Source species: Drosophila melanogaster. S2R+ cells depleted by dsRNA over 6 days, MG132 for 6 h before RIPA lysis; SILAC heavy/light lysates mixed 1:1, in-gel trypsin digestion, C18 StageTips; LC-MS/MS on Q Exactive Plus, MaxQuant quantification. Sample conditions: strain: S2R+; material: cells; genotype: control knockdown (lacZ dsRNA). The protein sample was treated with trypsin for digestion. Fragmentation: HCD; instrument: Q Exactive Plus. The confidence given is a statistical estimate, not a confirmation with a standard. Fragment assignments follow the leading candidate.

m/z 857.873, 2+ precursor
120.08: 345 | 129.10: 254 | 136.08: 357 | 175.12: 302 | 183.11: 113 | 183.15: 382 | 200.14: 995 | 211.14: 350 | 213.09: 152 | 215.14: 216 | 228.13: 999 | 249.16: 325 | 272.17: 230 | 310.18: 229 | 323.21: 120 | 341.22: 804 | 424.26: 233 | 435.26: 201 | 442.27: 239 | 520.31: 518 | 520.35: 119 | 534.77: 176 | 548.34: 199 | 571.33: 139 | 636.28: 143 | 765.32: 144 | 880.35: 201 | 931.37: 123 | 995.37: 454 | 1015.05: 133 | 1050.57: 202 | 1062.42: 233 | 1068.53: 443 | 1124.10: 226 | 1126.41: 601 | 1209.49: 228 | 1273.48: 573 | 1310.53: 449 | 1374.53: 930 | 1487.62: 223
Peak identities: 175.12 y1 +R | 636.28 y5 | 765.32 y6 +E | 880.35 y7 +D | 995.37 y8 +D | 1126.41 y9 +M | 1273.48 y10 +F | 1374.53 y11 +T | 1487.62 y12 +L | 228.13 b2 +NL | 341.22 b3 +L | 442.27 b4 +T | 931.37 y8-CH4SO | 1062.42 y9-CH4SO | 1209.49 y10-CH4SO | 1310.53 y11-CH4SO | 323.21 b3-H2O | 424.26 b4-H2O | 571.33 b5-H2O | 200.14 a2 | 215.14 internal-LT | 120.08 immonium F
Suggested sequence: NLLTFMDDEAM(+15.99)ENR
Assignment confidence: 99%
Competing matches: none
Molecular formula: C70H111N19O27S2 | Intensity explained: 65% | Backbone bonds with an ion: 9 of 13 | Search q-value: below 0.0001 | Protein: E3 ubiquitin-protein ligase Ufd4 (Ufd4, Q9VL06) | Location: 1944-1957 | Neutral mass: 1713.731 Da | Residues the ladder does not order: N1-L2, A10-N13